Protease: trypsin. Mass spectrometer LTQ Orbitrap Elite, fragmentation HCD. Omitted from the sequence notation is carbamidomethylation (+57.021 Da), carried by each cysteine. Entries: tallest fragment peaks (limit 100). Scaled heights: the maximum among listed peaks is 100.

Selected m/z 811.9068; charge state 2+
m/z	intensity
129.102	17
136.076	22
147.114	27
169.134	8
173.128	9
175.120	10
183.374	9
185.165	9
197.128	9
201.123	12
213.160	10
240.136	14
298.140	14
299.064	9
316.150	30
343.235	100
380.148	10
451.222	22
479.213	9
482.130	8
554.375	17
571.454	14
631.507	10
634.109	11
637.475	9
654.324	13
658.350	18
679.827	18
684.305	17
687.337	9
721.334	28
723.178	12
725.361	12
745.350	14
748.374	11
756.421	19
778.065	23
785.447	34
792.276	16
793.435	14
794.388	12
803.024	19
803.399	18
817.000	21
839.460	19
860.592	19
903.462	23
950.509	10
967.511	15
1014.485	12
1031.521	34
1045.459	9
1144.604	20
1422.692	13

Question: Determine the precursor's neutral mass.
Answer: Multiplying (m/z − 1.00728) by 2 gives a neutral mass of 1621.799 Da.

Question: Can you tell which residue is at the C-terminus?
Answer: That is lysine (K).

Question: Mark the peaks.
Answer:
| m/z | ion |
|---|---|
| 147.11 | y1 |
| 343.24 | y3 |
| 756.42 | y7 |
| 903.46 | y8 |
| 1031.52 | y9 |
| 1144.60 | y10 |
| 1422.69 | y12 |
| 201.12 | b2 |
| 316.15 | b3 |
| 479.21 | b4 |
| 129.10 | y1-H2O |
| 839.46 | y8-CH4SO |
| 1014.49 | y9-NH3 |
| 298.14 | b3-H2O |
| 173.13 | a2 |
| 451.22 | a4 |
| 803.40 | precursor-NH3²⁺ |
| 380.15 | TDY internal |
| 136.08 | Imm-Y |

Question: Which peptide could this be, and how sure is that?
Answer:
- VTDYLQM[Oxidation]GQEVPVK | high, 99%

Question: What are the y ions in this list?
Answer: y1, y3, y7, y8, y9, y10 and y12.

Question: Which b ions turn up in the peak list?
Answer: b2, b3 and b4.

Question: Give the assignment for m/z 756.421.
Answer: The signal at m/z 756.421 corresponds to y7, namely the last 7 residues (GQEVPVK), charge 1+.